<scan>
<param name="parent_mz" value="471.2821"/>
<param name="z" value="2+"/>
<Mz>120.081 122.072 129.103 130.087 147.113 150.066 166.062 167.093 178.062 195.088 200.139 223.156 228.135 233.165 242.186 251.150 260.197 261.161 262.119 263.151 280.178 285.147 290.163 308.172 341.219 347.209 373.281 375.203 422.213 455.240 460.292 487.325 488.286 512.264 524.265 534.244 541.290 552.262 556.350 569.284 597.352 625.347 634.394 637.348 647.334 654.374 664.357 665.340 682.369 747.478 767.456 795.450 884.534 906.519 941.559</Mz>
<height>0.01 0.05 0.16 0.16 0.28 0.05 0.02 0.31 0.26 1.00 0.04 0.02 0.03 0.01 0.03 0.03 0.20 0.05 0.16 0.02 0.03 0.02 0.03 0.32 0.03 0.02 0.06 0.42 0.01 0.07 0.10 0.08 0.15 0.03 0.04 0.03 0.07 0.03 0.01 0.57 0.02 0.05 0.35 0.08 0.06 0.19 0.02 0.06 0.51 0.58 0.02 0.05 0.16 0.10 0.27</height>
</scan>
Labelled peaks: y1+ 147.113, y2+ 260.197, y3+ 373.281, y4+ 487.325, y5+ 634.394, y6+ 747.478, y7+ 884.534, b2+ 195.088, b3+ 308.172, b4+ 455.240, b5+ 569.284, b5++ 285.147, b6+ 682.369, b7+ 795.450, y1-H2O+ 129.103, y1-NH3+ 130.087, y2-H2O+ 242.186, b3-H2O+ 290.163, b5-NH3+ 552.262, b6-H2O+ 664.357, b6-NH3+ 665.340, a2+ 167.093, a3+ 280.178, a5+ 541.290, a6+ 654.374, a7+ 767.456, precursor+ 941.559, internal NI-CO 200.139, internal HI-CO 223.156, internal NI 228.135, internal IF-CO 233.165, internal HI 251.150, internal IF 261.161, internal FN 262.119, internal NIL 341.219, internal IFN 375.203, internal IFNI 488.286, internal HIFN 512.264, imm. F 120.081
Likeliest peptide: GHIFNILK (99%)
Mods: none
Elemental formula: C45H72N12O10
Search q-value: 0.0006

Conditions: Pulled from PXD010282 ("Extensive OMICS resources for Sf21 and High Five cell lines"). Species listed for the study: Spodoptera frugiperda and Trichoplusia ni. Sample conditions: strain: High Five; material: cells; extract: tryptic peptides, high pH reversed-phase prefractionated; method: MaxQuant Andromeda peak list, HCD FTMS. Proteins were cut into peptides with trypsin. Fragment peaks have been charge-reduced to 1+ wherever their charge could be determined.